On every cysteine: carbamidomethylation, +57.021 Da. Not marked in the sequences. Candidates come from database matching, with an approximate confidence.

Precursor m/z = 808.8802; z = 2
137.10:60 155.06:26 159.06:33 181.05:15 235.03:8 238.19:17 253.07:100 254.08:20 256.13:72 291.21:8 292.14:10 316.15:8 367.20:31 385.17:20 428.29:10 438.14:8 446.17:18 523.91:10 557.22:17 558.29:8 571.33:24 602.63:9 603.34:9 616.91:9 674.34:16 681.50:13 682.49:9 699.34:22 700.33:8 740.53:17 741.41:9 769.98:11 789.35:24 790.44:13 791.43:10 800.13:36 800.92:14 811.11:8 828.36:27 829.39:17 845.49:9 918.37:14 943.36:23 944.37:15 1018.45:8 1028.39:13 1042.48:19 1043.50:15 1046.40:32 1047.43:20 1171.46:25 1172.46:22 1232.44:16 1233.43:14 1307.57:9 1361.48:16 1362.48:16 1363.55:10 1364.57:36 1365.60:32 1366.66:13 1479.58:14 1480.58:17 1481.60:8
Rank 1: HDGK[Label:13C(6)15N(2)]EVDEGAWETK[Label:13C(6)15N(2)]
Est. probability: 99%
Also possible: none
Modified residues: a heavy SILAC label on K4 and a heavy SILAC label on K14; Formula: C56[13C]12H101N15[15N]4O26; Theoretical neutral mass: 1615.7449 Da; Bonds covered: 12 of 13; Species: Homo sapiens; Observed mass: 1615.746 Da; Stretches of unproven order: G9-A10
Interpreted peaks:
137.10 60 y1-18
155.06 26 y1
159.06 33 immonium W
181.05 15 none
235.03 8 b2-18
238.19 17 y2-18
253.07 100 b2
254.08 20 none
256.13 72 y2
291.21 8 none
292.14 10 b3-18
316.15 8 none
367.20 31 y3-18
385.17 20 y3
428.29 10 b4-18
438.14 8 none
446.17 18 b4
523.91 10 b10^2
557.22 17 b5-18
558.29 8 none
571.33 24 y4
602.63 9 none
603.34 9 none
616.91 9 b11^2
674.34 16 b6
681.50 13 none
682.49 9 none
699.34 22 y6
700.33 8 y6 13C
740.53 17 y13^2
741.41 9 none
769.98 11 none
789.35 24 b7
790.44 13 b7 13C
791.43 10 none
800.13 36 prec-18^2
800.92 14 none
811.11 8 none
828.36 27 y7
829.39 17 y7 13C
845.49 9 none
918.37 14 b8
943.36 23 y8
944.37 15 y8 13C
1018.45 8 a10
1028.39 13 b10-18
1042.48 19 y9
1043.50 15 y9 13C
1046.40 32 b10
1047.43 20 b10 13C
1171.46 25 y10
1172.46 22 y10 13C
1232.44 16 b11
1233.43 14 b11 13C
1307.57 9 y11
1361.48 16 b12
1362.48 16 b12 13C
1363.55 10 none
1364.57 36 y12
1365.60 32 y12 13C
1366.66 13 none
1479.58 14 y13
1480.58 17 none
1481.60 8 none

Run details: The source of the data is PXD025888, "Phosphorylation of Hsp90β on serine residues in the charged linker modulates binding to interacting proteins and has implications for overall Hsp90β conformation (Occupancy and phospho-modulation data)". Sample source (organism): Homo sapiens. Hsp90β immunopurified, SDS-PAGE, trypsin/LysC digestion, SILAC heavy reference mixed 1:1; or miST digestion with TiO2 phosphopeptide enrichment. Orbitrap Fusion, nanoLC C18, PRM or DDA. Instrument for these spectra: Orbitrap Fusion. Low-resolution MS/MS; allow 0.5 m/z on fragment masses.